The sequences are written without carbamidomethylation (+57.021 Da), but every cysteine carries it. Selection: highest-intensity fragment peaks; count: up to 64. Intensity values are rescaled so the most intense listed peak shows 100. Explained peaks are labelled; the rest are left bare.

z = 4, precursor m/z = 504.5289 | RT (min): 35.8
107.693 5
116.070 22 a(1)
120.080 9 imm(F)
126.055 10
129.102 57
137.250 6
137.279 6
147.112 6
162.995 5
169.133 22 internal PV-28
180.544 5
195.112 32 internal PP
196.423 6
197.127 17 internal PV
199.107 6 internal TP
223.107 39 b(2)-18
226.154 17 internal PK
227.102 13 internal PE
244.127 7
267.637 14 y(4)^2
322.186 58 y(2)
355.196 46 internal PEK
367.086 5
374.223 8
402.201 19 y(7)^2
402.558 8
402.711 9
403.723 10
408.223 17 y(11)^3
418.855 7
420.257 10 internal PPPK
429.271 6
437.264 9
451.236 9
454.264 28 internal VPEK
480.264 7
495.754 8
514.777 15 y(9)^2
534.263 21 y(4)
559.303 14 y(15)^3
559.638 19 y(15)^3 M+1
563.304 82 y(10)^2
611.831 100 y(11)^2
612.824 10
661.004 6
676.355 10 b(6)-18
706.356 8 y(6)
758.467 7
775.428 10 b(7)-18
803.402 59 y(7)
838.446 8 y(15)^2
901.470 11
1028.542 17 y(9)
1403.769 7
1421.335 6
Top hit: [Acetyl]-TPVPEKVPPPKPATPDFR
Posterior probability: 0.90
Not ruled out: none in contention
Mods: acetylation on the N-terminus
Molecular formula: C94H147N23O26
Theoretical neutral mass: 2014.0888 Da
Explained intensity: 75%
Source protein: Myosin light chain kinase, smooth muscle (MYLK, Q15746)
Residues: 965-982

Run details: The sample is from Homo sapiens. Proteolysis was carried out with trypsin. Ions fragmented via HCD.